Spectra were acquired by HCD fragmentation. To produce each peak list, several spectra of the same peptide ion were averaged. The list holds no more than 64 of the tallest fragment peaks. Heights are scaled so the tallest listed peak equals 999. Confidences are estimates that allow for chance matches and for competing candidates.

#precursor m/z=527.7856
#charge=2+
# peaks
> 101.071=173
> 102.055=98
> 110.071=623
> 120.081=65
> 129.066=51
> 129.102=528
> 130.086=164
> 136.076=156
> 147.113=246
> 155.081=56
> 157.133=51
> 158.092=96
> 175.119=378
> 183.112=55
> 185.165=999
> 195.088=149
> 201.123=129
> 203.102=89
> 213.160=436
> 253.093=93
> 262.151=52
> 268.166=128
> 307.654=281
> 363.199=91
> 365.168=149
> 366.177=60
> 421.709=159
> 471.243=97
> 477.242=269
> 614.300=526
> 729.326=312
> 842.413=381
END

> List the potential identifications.
LVLDHNTSR, 0.99

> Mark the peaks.
185.17,a_2
110.07,Imm-H
614.30,y_5
213.16,b_2
842.41,y_7
175.12,y_1
729.33,y_6
307.65,y_5++
477.24,y_4
421.71,y_7++
365.17,y_6++
471.24,y_8++
158.09,y_1-NH3
253.09,DH internal
363.20,y_3
366.18,LDH internal
262.15,y_2

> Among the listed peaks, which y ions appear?
y1, y2, y3, y4, y5, y6, y7 and y8.

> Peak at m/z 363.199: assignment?
The annotation at m/z 363.199 is y_3, which stands for the last 3 residues (TSR), charge 1+.

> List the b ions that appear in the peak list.
b2.

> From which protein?
HTH-type transcriptional repressor BluR (bluR, P75989), residues 128 to 136.